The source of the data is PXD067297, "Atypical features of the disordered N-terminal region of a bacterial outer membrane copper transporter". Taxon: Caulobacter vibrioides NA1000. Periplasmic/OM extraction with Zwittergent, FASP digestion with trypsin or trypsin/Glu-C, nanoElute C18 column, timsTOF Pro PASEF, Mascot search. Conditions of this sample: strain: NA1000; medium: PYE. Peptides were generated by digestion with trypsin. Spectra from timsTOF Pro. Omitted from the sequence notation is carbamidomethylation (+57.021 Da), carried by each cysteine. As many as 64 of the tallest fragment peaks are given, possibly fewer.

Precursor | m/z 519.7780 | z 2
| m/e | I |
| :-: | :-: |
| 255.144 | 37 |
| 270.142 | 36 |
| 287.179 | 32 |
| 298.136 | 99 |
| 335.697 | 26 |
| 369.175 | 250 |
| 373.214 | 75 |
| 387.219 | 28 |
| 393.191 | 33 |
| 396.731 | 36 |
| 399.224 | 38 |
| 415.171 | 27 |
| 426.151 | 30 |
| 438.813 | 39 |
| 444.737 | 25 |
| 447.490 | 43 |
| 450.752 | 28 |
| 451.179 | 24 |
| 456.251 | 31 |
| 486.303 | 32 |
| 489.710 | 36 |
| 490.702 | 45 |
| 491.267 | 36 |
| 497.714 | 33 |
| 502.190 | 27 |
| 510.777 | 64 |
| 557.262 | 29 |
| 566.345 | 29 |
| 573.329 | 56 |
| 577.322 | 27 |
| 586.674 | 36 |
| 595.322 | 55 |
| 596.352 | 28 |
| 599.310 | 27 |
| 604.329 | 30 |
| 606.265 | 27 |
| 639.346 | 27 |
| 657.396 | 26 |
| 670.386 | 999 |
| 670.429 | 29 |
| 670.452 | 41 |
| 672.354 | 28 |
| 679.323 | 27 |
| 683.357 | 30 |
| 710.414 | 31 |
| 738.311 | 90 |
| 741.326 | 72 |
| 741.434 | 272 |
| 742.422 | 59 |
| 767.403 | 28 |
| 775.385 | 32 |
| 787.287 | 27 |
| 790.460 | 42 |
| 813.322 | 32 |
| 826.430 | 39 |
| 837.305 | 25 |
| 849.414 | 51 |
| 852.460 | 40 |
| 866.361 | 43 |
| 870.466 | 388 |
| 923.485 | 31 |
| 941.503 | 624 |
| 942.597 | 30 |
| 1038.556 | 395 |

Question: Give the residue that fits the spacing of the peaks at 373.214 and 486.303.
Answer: Observed 113.089, residue mass 113.084, matched to leucine or isoleucine (L/I).

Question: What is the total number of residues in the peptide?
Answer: It contains 10 residues.

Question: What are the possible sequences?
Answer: PAEAPSITPR
Confidence: 99%

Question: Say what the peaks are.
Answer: y2-NH3 (255.144) | a3 (270.142) | b3 (298.136) | y6(2+) (335.697) | b4 (369.175) | y3 (373.214) | internal-PSIT (399.224) | y4 (486.303) | precursor-H2O(2+) (510.777) | y5 (573.329) | y6 (670.386) | y7 (741.434) | b8 (767.403) | y8-H2O (852.460) | y8 (870.466) | y9-H2O (923.485) | y9 (941.503) | precursor (1038.556)

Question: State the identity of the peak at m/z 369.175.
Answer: At m/z 369.175 the ion is b4, which denotes the first 4 residues (PAEA), charge 1+.

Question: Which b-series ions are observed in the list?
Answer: b3, b4 and b8.

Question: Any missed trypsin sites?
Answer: Zero.

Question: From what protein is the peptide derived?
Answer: Probable cytosol aminopeptidase (pepA, A0A0H3C759), residues 35 to 44.